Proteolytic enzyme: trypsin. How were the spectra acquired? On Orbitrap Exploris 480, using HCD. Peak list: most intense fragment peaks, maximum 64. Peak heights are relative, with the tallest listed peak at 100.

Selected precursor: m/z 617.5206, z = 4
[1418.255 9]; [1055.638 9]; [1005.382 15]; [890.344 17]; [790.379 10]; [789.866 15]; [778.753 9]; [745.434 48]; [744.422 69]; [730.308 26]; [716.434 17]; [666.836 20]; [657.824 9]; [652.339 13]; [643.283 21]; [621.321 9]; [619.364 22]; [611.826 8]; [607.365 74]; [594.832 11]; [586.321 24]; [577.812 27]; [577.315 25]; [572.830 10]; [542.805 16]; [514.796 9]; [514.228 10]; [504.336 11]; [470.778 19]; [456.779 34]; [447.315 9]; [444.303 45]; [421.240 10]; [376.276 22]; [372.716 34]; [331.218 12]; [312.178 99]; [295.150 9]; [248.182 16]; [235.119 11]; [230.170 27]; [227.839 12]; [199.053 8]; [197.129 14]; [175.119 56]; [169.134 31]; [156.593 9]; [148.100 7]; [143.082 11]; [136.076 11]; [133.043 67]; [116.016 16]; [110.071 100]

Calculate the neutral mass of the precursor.
The m/z less the proton mass (1.00728), all multiplied by 4, is 2466.053 Da.

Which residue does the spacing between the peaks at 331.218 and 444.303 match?
For a gap of 113.085, the match is leucine or isoleucine (L/I), with residue mass 113.084.

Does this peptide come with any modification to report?
Yes, specifically a TMT 6/10/11-plex tag on the N-terminus, carbamidomethylation on C10 and carbamidomethylation on C13.

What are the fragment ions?
y1 (175.119); y2 (312.178); y2++ (156.593); y5 (643.283); y6 (730.308); y7 (890.344); y8 (1005.382); b1 (331.218); b2 (444.303); b3 (607.365); b4 (744.422); b4++ (372.716); b5++ (421.240); b6++ (470.778); b8++ (542.805); b9++ (586.321); y2-NH3 (295.150); b9-H2O++ (577.315); a4 (716.434); internal-PV-CO (169.134); internal-PV (197.129); internal-HP (235.119); immonium H (110.071); immonium C(cam) (133.043); immonium Y (136.076); tag ion (230.170); b9-H2O++ isotope (577.812)

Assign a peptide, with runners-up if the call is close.
[+229.1629]-TLYHPVSGSC[+57.0215]MDC[+57.0215]SESDHR (prob. 99%)

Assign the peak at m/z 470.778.
The peak at m/z 470.778 is b6++: the first 6 residues (TLYHPV), charge 2+.

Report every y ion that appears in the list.
y1, y2, y5, y6, y7 and y8.